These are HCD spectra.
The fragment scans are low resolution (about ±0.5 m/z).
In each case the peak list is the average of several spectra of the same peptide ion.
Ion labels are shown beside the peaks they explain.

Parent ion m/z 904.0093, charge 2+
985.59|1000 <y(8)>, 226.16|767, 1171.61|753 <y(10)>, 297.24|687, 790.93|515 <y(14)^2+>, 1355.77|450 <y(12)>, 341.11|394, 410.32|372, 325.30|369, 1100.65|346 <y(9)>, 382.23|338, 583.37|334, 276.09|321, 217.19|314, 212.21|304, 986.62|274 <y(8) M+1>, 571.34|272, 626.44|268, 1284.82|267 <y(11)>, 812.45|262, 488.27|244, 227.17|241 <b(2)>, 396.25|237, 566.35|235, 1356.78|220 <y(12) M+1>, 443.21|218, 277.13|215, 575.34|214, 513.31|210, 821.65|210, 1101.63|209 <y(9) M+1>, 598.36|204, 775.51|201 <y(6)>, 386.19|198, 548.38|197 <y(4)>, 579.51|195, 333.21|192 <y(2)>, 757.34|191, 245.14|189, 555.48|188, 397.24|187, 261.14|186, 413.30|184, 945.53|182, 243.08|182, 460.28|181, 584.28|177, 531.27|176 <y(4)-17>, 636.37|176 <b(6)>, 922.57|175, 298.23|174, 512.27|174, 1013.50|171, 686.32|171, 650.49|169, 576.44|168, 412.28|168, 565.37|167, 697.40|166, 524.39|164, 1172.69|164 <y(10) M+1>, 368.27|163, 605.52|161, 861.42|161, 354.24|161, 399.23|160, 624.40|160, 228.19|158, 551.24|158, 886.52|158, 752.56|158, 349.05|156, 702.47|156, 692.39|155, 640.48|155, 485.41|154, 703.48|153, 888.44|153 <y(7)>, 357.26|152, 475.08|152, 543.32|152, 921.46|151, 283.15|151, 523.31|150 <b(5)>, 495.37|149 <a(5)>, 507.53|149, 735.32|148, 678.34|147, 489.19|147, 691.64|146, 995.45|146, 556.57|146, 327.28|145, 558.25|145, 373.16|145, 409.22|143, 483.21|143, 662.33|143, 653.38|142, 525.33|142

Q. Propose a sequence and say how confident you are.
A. LLPQAIADPLNLQSWK
Estimated confidence: confident, 99%
Could also be: n/a